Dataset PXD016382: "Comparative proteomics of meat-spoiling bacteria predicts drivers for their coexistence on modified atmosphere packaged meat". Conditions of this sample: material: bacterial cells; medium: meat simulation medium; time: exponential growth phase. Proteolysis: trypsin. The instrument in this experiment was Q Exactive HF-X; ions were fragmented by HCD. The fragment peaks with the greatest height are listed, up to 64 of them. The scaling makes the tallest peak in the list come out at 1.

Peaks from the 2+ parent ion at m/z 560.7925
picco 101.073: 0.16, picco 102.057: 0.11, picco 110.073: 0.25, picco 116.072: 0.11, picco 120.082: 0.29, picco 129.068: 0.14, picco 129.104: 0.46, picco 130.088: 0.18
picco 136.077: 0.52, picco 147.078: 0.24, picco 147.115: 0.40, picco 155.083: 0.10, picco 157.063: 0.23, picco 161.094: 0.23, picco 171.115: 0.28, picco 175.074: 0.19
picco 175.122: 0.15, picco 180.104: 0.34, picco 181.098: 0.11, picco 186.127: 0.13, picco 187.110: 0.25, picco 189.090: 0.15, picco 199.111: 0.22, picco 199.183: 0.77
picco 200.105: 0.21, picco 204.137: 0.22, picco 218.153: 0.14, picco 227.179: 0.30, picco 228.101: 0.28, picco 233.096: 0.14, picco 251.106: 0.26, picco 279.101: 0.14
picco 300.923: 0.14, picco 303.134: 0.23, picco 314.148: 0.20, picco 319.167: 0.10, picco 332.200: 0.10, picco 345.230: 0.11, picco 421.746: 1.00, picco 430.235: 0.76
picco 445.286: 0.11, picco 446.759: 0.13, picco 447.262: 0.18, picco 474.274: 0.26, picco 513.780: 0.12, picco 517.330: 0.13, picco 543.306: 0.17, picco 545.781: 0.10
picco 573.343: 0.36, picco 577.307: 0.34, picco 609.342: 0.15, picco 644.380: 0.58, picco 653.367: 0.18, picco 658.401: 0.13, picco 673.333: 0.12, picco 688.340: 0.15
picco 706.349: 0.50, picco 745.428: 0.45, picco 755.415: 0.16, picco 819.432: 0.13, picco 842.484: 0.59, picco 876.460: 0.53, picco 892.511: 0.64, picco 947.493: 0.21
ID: YDPTAVELGR - near certain, 99%
Mods: none
Calculated mass: 1119.5560 Da
Explained intensity: 27%
Bonds covered: 7 of 9
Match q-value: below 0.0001
Fragment matches:
picco 101.073: 0.16 "unassigned", picco 102.057: 0.11 "immonium E", picco 110.073: 0.25 "unassigned", picco 116.072: 0.11 "unassigned", picco 120.082: 0.29 "unassigned", picco 129.068: 0.14 "unassigned", picco 129.104: 0.46 "unassigned", picco 130.088: 0.18 "unassigned"
picco 136.077: 0.52 "immonium Y", picco 147.078: 0.24 "unassigned", picco 147.115: 0.40 "unassigned", picco 155.083: 0.10 "unassigned", picco 157.063: 0.23 "unassigned", picco 161.094: 0.23 "unassigned", picco 171.115: 0.28 "unassigned", picco 175.074: 0.19 "unassigned"
picco 175.122: 0.15 "y1", picco 180.104: 0.34 "unassigned", picco 181.098: 0.11 "unassigned", picco 186.127: 0.13 "unassigned", picco 187.110: 0.25 "unassigned", picco 189.090: 0.15 "unassigned", picco 199.111: 0.22 "unassigned", picco 199.183: 0.77 "unassigned"
picco 200.105: 0.21 "unassigned", picco 204.137: 0.22 "unassigned", picco 218.153: 0.14 "unassigned", picco 227.179: 0.30 "unassigned", picco 228.101: 0.28 "unassigned", picco 233.096: 0.14 "unassigned", picco 251.106: 0.26 "a2", picco 279.101: 0.14 "b2"
picco 300.923: 0.14 "unassigned", picco 303.134: 0.23 "unassigned", picco 314.148: 0.20 "unassigned", picco 319.167: 0.10 "unassigned", picco 332.200: 0.10 "unassigned", picco 345.230: 0.11 "y3", picco 421.746: 1.00 "y8^2", picco 430.235: 0.76 "unassigned"
picco 445.286: 0.11 "unassigned", picco 446.759: 0.13 "unassigned", picco 447.262: 0.18 "unassigned", picco 474.274: 0.26 "y4", picco 513.780: 0.12 "unassigned", picco 517.330: 0.13 "unassigned", picco 543.306: 0.17 "unassigned", picco 545.781: 0.10 "unassigned"
picco 573.343: 0.36 "y5", picco 577.307: 0.34 "unassigned", picco 609.342: 0.15 "unassigned", picco 644.380: 0.58 "y6", picco 653.367: 0.18 "unassigned", picco 658.401: 0.13 "unassigned", picco 673.333: 0.12 "unassigned", picco 688.340: 0.15 "unassigned"
picco 706.349: 0.50 "unassigned", picco 745.428: 0.45 "y7", picco 755.415: 0.16 "unassigned", picco 819.432: 0.13 "unassigned", picco 842.484: 0.59 "y8", picco 876.460: 0.53 "unassigned", picco 892.511: 0.64 "unassigned", picco 947.493: 0.21 "unassigned"